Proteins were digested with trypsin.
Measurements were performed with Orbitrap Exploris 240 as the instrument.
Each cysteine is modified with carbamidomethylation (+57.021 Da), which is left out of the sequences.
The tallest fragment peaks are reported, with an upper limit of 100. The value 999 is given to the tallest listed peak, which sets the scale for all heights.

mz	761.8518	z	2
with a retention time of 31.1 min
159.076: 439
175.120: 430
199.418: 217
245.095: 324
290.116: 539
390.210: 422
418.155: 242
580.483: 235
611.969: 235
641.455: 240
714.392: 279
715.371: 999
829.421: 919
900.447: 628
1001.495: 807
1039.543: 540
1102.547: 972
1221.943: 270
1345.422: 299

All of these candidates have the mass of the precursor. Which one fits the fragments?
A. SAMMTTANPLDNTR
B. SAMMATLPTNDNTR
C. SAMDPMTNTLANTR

SAMMTTANPLDNTR, candidate A. For the b and y ions, the match counts are 9 for A, 5 for B and 4 for C.

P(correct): 99%
Fragment ions:
175.120,y1
390.210,y3
715.371,y6
829.421,y7
900.447,y8
1001.495,y9
1102.547,y10
159.076,b2
290.116,b3